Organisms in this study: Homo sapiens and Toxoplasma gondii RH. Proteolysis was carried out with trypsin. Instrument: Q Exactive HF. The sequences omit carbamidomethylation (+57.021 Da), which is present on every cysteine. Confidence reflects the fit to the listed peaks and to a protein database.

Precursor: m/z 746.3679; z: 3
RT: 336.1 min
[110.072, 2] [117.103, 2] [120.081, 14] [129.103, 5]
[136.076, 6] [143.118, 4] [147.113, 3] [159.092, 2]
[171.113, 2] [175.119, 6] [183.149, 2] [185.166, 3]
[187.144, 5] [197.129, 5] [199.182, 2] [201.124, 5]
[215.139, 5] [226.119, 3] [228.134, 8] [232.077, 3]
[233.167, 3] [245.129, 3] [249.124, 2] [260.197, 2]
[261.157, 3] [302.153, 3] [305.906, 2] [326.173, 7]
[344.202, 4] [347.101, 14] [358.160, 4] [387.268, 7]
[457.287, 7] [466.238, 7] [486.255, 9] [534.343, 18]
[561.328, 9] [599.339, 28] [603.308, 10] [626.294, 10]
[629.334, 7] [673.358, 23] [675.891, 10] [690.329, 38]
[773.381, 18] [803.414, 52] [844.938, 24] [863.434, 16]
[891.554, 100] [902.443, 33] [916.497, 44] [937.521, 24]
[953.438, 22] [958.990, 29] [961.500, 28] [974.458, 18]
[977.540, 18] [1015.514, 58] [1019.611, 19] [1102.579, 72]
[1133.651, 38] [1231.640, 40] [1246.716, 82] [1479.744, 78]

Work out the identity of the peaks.
175.119 [y1 +R]; 466.238 [y4 +SFG]; 302.153 [y5 2+ +H]; 690.329 [y6 +S]; 803.414 [y7 +L]; 916.497 [y8 +L]; 1102.579 [y9 +W]; 1479.744 [y12 +TFE]; 228.134 [b2 +VQ]; 347.101 [int CAD]; 110.072 [immonium H]; 120.081 [immonium F]; 159.092 [immonium W]

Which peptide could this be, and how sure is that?
VQCADIATFEWLLSHSFGR (99%)

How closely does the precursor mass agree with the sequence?
Since the calculated m/z is 746.3651, the error works out to +3.7 ppm.

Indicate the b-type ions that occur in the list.
b2.